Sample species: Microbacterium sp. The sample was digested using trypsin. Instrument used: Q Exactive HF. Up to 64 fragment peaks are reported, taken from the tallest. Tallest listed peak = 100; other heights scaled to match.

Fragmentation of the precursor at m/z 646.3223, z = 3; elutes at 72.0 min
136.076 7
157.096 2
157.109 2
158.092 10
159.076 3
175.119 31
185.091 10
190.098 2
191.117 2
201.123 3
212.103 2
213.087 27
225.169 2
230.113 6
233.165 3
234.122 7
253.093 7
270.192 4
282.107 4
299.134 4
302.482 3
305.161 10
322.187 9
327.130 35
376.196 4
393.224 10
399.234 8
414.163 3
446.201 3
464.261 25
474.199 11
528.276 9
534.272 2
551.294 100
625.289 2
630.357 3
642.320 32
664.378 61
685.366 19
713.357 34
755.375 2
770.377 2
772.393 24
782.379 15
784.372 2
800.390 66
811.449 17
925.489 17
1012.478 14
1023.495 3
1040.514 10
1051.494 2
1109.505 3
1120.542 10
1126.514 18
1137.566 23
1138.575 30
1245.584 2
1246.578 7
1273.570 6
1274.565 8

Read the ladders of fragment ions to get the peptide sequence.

Precursor at m/z 646.3223 and 3+, hence neutral mass 1935.945 Da.

y ions: C-terminus first, starting mass water plus a proton (19.018):
y1 175.119: +156.101 = R
y2 322.187: +147.068 = F
y3 393.224: +71.037 = A
y4 464.261: +71.037 = A
y5 551.294: +87.033 = S
y6 664.378: +113.084 = L/I
y7 811.449: +147.071 = F
y8 925.489: +114.040 = N
y9 1040.514: +115.025 = D
y10 1137.566: +97.052 = P
Whole peptide (MH+) minus the last y ion: 799.39 = residues not identified by this step

b ions: N-terminus first, starting mass one proton (1.007):
b2 270.192: +269.185 = a gap that may be L/I + R (this step gives no order)
b3 399.234: +129.042 = E
b4 528.276: +129.042 = E
b5 642.320: +114.044 = N
b6 713.357: +71.037 = A
b7 800.390: +87.033 = S
b9 1012.478: +212.088 = a gap that may be D + P (this step gives no order)
b10 1126.514: +114.036 = N
b11 1273.570: +147.056 = F

Together the steps give <gap 269.185>EENASPDNFLSAAFR, with each open stretch written as its mass. L stands for leucine or isoleucine, which have the same mass.

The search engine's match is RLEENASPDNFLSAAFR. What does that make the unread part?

269.185 Da is RL, whose residues add up to 269.185.
Whole peptide: calculated 1935.944 Da, measured 1935.945.

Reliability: very strong, 99%
Peak assignments: int(SP-CO) at 157.096, y1-H2O at 157.109, y1-NH3 at 158.092, int(AS) at 159.076, y1 at 175.119, int(SP) at 185.091, b3-H2O^2+ at 191.117, int(LS) at 201.123, int(SAA-H2O) at 212.103, int(PD) at 213.087, int(SAA) at 230.113, b2 at 270.192, y2-NH3 at 305.161, y2 at 322.187, int(PDN) at 327.130, y3-NH3 at 376.196, y3 at 393.224, b3 at 399.234, int(SPDN) at 414.163, y4 at 464.261, int(PDNF) at 474.199, b4 at 528.276, y5-NH3 at 534.272, y5 at 551.294, b5-NH3 at 625.289, b5 at 642.320, y6 at 664.378, a6 at 685.366, b6 at 713.357, a7 at 772.393, b7-H2O at 782.379, b7 at 800.390, y7 at 811.449, y8 at 925.489, b9 at 1012.478, y9-NH3 at 1023.495, y9 at 1040.514, y10-NH3 at 1120.542, b10 at 1126.514, y10 at 1137.566, y10 iso1 at 1138.575, a11 at 1245.584, b11 at 1273.570, b11 iso1 at 1274.565